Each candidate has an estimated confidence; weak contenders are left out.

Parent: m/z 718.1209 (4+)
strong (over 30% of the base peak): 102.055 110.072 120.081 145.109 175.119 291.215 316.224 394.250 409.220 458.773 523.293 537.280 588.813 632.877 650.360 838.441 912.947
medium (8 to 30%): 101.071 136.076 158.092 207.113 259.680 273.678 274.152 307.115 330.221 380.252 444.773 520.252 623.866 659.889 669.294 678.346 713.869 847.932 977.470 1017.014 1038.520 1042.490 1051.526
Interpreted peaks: y1+ 175.119 | b6++ 523.293 | y4+ 537.280 | cleaved tag 145.109 | immonium E 102.055 | b4++ 394.250 | b5++ 458.773 | b7++ 588.813 | immonium F 120.081 | y3+ 409.220 | y5+ 650.360 | y7+ 838.441 | y15++ 912.947 | immonium Q 101.071 | b3++ 330.221 | y16++ 977.470 | b2++ 273.678 | y9+ 1038.520 | p-NH3++++ 713.869 | y1-NH3+ 158.092 | y4-NH3+ 520.252 | b15-NH3++ 1051.526 | b1+ 274.152
Best candidate: [+144.1021]-EK[+144.1021]LQEEMLQREEAESTLQSFR
Match confidence: 0.99
Formula: C116[13C]6H201N33[15N]2O42S
Theoretical neutral mass: 2868.4531 Da
Precursor mass error: +0.5 ppm
Backbone bonds with an ion: 13 of 20
Source protein: Vimentin (Vim, P20152)
Location: 187-207
Observed mass: 2868.454 Da
Residues whose order the peaks leave open: L8-E12, A13-E14, S15-T16, S19-F20

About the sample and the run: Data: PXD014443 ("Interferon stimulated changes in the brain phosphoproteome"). The sample derives from Mus musculus. Recorded for this sample: material: primary astrocytes; extract: singly phosphorylated peptides; fraction: 2. The peptides result from digestion with trypsin. Recorded on Q Exactive.